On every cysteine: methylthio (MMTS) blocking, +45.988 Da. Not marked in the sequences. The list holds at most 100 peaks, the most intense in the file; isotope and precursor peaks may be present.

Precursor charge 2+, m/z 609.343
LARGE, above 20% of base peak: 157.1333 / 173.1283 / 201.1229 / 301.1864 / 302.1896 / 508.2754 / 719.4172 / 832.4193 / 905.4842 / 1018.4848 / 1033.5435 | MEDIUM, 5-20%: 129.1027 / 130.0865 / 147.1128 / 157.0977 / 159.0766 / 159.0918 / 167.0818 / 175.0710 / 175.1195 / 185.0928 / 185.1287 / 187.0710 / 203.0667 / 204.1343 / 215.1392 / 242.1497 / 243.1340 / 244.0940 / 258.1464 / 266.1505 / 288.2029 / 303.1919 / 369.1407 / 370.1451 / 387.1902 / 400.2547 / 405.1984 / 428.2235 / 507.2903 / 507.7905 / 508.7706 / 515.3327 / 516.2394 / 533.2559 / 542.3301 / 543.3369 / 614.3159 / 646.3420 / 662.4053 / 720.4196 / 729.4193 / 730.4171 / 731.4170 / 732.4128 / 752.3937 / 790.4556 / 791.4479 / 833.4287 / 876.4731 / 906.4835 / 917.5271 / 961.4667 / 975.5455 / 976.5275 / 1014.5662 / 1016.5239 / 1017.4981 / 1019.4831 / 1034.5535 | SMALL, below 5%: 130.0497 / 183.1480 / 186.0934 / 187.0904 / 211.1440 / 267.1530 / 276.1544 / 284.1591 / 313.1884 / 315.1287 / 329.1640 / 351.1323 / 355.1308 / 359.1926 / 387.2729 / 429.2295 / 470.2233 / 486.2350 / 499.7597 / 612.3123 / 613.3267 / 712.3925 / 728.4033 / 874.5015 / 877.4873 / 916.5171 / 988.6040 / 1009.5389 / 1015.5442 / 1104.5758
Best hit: AIQDAGFQVLR (confidence 0.90)
Mods: none | Elemental formula: C54H88N16O16 | Calculated mass: 1216.6564 Da | Explained intensity: 25% | Bond coverage: 9 of 10 | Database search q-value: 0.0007 | Taxon: Rattus norvegicus | Precursor neutral mass: 1216.671 Da | Order not fixed by the main ion series: A1-I2
Labelled peaks: [(905.4842, "y8"), (157.1333, "a2"), (508.2754, "y9-H2O 2+"), (719.4172, "y6"), (1033.5435, "y9"), (790.4556, "y7"), (508.7706, "y9-NH3 2+"), (906.4835, "y8 isotope"), (244.0940, "internal DAG"), (185.1287, "b2"), (720.4196, "y6 isotope"), (515.3327, "y4"), (1034.5535, "y9 isotope"), (175.1195, "y1"), (288.2029, "y2"), (1016.5239, "y9-NH3"), (662.4053, "y5"), (315.1287, "internal QDA"), (1015.5442, "y9-H2O"), (313.1884, "b3"), (387.2729, "y3")]
Probably mixed in: SLGQWLQEEK (2+, m/z 609.31): y1 147.1128, b2 201.1229, b3 258.1464, y2 276.1544, y3 405.1984, y4 533.2559, y5 646.3420, y6 832.4193, y8 1017.4981

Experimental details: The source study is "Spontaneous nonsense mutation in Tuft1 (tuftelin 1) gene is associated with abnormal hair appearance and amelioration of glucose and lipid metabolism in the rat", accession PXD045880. Sample organism: Rattus norvegicus. Conditions of this sample: strain: BXH6 recombinant inbred; material: liver; genotype: Tuft1 nonsense mutant. The sample was digested using trypsin. Fragmentation was carried out by HCD, with Orbitrap Exploris 480 as the instrument.